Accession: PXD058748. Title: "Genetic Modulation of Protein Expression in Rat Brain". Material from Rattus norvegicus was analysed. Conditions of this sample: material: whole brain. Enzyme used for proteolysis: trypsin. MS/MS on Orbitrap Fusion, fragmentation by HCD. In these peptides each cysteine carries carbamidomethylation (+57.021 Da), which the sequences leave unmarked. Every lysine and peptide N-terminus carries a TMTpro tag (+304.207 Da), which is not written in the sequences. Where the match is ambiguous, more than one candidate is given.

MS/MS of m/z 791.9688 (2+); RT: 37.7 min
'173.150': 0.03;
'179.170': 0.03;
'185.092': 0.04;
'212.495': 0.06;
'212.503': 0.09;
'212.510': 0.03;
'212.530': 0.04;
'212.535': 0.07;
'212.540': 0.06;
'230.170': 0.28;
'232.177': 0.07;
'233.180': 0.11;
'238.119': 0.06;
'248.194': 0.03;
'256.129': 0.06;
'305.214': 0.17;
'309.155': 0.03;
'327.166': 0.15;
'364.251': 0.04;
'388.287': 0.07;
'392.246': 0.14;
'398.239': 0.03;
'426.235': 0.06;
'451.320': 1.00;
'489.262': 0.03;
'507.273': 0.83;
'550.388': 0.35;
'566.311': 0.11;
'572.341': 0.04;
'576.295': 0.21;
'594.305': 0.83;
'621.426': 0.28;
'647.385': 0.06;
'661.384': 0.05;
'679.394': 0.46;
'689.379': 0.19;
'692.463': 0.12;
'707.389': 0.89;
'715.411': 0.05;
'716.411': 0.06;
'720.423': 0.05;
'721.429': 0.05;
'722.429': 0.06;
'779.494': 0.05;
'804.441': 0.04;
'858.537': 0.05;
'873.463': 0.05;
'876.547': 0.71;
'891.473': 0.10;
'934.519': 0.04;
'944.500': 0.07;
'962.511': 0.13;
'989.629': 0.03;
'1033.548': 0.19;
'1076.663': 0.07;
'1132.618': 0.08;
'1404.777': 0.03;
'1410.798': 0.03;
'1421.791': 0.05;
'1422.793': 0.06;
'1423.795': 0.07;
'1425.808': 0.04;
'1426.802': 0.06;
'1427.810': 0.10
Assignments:
451.320,y1 +K
550.388,y2 +V
621.426,y3 +A
692.463,y4 +A
779.494,y5 +S
876.547,y6 +P
989.629,y7 +L
1076.663,y8 +S
392.246,b1 +S
507.273,b2 +D
594.305,b3 +S
707.389,b4 +L
804.441,b5 +P
891.473,b6 +S
962.511,b7 +A
1033.548,b8 +A
1132.618,b9 +V
858.537,y6-18
489.262,b2-18
576.295,b3-18
689.379,b4-18
873.463,b6-18
944.500,b7-18
364.251,a1
566.311,a3
679.394,a4
934.519,a7
185.092,internal PS
238.119,internal PSA-18
256.129,internal PSA
327.166,internal PSAA
426.235,internal PSAAV
305.214,intact tag
Likeliest peptide: SDSLPSAAVK
Match confidence: 99%
Alternatives: none
Elemental formula: C57[13C]14H121N13[15N]4O22
Calculated mass: 1581.9223 Da
Precursor error: +0.5 ppm
Bond coverage: 9 of 9
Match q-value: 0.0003
Protein match: Reticulon-3 (Rtn3, Q6RJR6)
Residues: 462-471
Neutral mass: 1581.923 Da
Residues whose order the peaks leave open: none